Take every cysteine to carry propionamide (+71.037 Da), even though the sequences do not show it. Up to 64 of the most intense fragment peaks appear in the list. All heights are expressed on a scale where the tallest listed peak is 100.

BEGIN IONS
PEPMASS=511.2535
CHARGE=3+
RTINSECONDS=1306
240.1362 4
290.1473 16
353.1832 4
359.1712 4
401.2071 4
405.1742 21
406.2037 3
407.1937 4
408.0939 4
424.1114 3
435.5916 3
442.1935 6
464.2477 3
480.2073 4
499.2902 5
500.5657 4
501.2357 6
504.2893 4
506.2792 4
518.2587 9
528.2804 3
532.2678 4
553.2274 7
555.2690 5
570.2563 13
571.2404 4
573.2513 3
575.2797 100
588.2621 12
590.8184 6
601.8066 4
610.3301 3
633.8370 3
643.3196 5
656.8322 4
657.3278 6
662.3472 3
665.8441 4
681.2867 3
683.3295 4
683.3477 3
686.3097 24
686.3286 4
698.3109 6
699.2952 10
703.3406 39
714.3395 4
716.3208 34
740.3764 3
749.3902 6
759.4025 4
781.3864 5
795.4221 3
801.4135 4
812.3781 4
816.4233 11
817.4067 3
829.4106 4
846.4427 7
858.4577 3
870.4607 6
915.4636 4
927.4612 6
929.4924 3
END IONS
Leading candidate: SNEKEQLQGLN[Deamidated]DR (very strong)
Calculated mass: 1530.7274 Da | Precursor mass error: +7.3 ppm | Share of listed intensity explained: 68% | Backbone bonds with an ion: 7 of 12 | Protein match: Neurofilament medium polypeptide (NEFM, P07197) | Taxon: Homo sapiens | Order taken from the database: S1-E5, D12-R13
Annotation:
290.1473  y2
405.1742  y3
518.2587  y4
575.2797  y5
703.3406  y6
816.4233  y7
588.2621  b5
716.3208  b6
829.4106  b7
501.2357  y4-NH3
686.3097  y6-NH3
927.4612  y8-NH3
656.8322  y11-H2O^2
657.3278  y11-NH3^2
714.3395  y12-NH3^2
442.1935  b4-NH3
570.2563  b5-H2O
571.2404  b5-NH3
698.3109  b6-H2O
699.2952  b6-NH3
812.3781  b7-NH3
406.2037  b7-H2O^2
801.4135  a7
499.2902  KEQL internal

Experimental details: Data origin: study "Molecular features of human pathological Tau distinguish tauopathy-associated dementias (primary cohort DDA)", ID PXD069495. Source species: Homo sapiens. Recorded for this sample: material: cerebral cortex; clinical group: Alzheimer disease; extract: sarkosyl-insoluble fraction. The protease used was trypsin. Instrument = timsTOF Pro.